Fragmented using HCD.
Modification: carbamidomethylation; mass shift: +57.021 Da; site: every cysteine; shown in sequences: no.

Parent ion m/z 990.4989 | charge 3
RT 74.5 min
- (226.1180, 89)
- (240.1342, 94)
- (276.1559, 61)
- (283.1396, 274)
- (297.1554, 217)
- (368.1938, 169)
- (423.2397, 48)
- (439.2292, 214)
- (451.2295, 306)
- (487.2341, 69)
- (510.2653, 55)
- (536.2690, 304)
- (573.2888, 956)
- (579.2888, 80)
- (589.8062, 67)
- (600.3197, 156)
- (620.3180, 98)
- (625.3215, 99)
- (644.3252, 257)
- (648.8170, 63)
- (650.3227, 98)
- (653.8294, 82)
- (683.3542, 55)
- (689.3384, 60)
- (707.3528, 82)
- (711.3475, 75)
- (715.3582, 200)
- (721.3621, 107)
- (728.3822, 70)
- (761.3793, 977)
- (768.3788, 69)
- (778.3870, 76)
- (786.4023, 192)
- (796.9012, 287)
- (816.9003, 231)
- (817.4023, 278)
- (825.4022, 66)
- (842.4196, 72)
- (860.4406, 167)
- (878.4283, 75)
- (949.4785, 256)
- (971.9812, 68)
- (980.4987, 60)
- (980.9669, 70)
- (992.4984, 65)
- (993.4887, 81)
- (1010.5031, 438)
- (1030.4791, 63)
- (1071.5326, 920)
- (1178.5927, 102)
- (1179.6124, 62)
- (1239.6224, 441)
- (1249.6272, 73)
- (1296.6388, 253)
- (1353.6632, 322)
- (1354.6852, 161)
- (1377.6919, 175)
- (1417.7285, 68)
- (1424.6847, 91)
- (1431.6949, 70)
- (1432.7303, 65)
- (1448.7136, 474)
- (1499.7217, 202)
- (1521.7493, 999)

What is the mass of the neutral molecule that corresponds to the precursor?
Applying (m/z − 1.00728) × 3 yields 2968.475 Da.

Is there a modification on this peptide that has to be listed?
None.

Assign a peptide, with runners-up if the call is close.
{"LICNVGAGGPAPAAGAAPAGGPAPSTAAAPAEEK": 0.99}

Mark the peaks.
int. GPA 226.1180 | int. APA 240.1342 | y2 276.1559 | int. AGGP 283.1396 | int. PAAG 297.1554 | int. PAAGA 368.1938 | int. PAAGAA 439.2292 | int. PAGGPA 451.2295 | int. ICNV 487.2341 | y11²⁺ 536.2690 | y5 573.2888 | b5 600.3197 | y13²⁺ 620.3180 | y6 644.3252 | y14²⁺ 648.8170 | b7-NH3 711.3475 | y7 715.3582 | b7 728.3822 | y17²⁺ 761.3793 | b8-NH3 768.3788 | y8 786.4023 | y18²⁺ 796.9012 | b9-NH3 825.4022 | b9 842.4196 | y23-NH3²⁺ 971.9812 | y23²⁺ 980.4987 | b11-H2O 992.4984 | b11-NH3 993.4887 | b11 1010.5031 | y11 1071.5326 | b13 1178.5927 | y13 1239.6224 | b14 1249.6272 | y14 1296.6388 | y15 1353.6632 | b16 1377.6919 | y16 1424.6847 | b17-NH3 1431.6949 | b17 1448.7136 | y17 1521.7493

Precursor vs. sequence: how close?
m/z calculated: 990.4977. Resulting error: +1.2 ppm.

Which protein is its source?
Large ribosomal subunit protein P1 (RPLP1, P05386), residues 59 to 92.